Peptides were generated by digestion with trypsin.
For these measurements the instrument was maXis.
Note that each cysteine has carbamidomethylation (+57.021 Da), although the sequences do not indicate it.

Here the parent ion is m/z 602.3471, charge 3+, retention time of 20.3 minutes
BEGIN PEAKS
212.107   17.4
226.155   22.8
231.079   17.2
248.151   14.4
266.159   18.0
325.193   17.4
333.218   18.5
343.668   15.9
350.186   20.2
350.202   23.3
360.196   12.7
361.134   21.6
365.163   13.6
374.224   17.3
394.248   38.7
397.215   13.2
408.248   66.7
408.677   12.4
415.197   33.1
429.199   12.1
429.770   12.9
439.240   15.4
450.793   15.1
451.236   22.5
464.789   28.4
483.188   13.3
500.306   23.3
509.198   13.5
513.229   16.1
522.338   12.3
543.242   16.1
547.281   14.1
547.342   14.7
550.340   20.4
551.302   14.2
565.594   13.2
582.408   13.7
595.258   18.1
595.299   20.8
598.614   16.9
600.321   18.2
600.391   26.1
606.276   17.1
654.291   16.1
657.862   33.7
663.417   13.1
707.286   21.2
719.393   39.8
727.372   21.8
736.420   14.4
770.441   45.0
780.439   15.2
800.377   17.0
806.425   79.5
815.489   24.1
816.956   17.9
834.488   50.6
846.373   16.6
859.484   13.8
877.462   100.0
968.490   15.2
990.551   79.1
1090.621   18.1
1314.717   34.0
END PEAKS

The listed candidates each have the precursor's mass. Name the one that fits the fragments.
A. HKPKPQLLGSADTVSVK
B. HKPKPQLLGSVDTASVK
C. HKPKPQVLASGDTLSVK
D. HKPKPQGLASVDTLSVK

Answer: C, HKPKPQVLASGDTLSVK. b and y ion matches: 11 for A, 11 for B, 18 for C and 8 for D.

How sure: 99%
What each peak is:
226.155  int. KP
248.151  b2-H2O
266.159  b2
333.218  y3
350.202  b6-NH3(2+)
360.196  y7(2+)
361.134  int. SGDT
408.248  b7(2+)
439.240  y9(2+)
464.789  b8(2+)
500.306  b9(2+)
547.342  y5
657.862  y13(2+)
663.417  int. PKPQVL
719.393  y7
770.441  y15(2+)
780.439  b15(2+)
806.425  y8
815.489  b7
834.488  y16(2+)
877.462  y9
990.551  y10
1314.717  y13